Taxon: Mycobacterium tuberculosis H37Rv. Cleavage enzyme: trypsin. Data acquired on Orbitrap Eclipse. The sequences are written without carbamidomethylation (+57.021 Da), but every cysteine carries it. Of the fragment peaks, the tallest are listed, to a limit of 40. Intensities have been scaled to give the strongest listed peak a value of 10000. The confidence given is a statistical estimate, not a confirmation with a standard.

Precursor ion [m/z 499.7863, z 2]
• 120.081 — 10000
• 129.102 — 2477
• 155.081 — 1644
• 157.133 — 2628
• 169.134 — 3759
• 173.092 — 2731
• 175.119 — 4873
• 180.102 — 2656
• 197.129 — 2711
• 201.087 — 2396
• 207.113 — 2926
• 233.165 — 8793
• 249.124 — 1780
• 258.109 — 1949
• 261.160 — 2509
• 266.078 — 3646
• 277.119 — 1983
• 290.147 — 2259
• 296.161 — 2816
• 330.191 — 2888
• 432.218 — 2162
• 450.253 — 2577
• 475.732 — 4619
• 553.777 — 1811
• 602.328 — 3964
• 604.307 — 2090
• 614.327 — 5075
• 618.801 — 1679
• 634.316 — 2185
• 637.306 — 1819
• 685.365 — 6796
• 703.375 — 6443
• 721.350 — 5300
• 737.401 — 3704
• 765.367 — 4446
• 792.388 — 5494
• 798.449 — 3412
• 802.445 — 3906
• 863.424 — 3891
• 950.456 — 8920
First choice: VPVVDTNVR
How sure: 0.99
Chemical formula: C43H75N13O14
Monoisotopic mass: 997.5556 Da
Mass error: +2.4 ppm
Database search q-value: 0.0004
Protein match: Adenine DNA glycosylase (mutY, P9WQ09)
Residues: 145-153
Species: Mycobacterium tuberculosis
Neutral mass: 997.558 Da
Order not shown by the fragments: D5-V8
Ion assignments:
| m/z | ion |
|---|---|
| 169.13 | a2 |
| 175.12 | y1 |
| 197.13 | b2 |
| 450.25 | y8²⁺ |
| 604.31 | y5 |
| 685.37 | y6-H2O |
| 703.38 | y6 |
| 802.45 | y7 |
Likely interfering peptide: LFEGVSAASSKEDR, 3+, precursor 499.25. Ions: b2 261.16, y2 290.15, y5 634.32, y6 721.35, y7 792.39, y8 863.42, y9 950.46